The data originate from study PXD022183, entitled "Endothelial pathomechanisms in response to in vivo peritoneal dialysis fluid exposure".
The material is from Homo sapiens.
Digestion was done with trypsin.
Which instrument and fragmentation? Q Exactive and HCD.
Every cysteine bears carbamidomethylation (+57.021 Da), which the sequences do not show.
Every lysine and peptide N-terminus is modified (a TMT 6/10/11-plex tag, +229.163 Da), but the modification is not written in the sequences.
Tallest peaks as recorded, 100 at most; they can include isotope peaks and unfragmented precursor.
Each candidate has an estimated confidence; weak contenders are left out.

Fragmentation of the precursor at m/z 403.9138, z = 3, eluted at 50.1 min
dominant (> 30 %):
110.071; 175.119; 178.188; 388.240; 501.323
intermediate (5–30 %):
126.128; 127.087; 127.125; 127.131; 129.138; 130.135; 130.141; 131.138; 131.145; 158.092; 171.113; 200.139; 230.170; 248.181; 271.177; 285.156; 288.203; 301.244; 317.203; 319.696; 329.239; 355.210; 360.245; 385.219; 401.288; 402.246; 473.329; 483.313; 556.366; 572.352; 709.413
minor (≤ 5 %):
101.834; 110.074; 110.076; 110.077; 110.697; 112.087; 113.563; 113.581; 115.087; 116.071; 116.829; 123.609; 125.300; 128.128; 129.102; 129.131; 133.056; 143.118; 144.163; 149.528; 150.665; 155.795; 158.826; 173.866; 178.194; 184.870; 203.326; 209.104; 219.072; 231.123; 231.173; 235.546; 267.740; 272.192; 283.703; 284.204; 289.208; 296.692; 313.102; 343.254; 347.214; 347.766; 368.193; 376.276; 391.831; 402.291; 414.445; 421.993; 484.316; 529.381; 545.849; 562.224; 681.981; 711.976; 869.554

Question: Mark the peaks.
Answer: 175.119 y_1 +R, 288.203 y_2 +L, 402.246 y_3 +N, 572.352 y_5 +AV, 317.203 b_1 +S, 388.240 b_2 +A, 501.323 b_3 +I, 319.696 b_4^2+ +H, 355.210 b_5^2+ +A, 158.092 y_1-17, 271.177 y_2-17, 385.219 y_3-17, 483.313 b_3-18, 360.245 a_2, 473.329 a_3, 143.118 int AV-28, 171.113 int AV, 209.104 int HA, 285.156 int AVN, 110.071 Imm-H, 112.087 Imm-R-17, 230.170 cleaved tag, 126.128 reporter ion, 127.125 reporter ion, 127.131 reporter ion, 128.128 reporter ion, 129.131 reporter ion, 129.138 reporter ion, 130.135 reporter ion, 130.141 reporter ion, 131.138 reporter ion, 131.145 reporter ion, 231.173 cleaved tag iso1, 484.316 b_3-18 iso1

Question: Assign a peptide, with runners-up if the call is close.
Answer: SAIHAVNLR
Confidence: 99%

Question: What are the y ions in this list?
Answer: y1, y2, y3 and y5.

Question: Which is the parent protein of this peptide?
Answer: Protein flightless-1 homolog (FLII, Q13045), residues 561 to 569.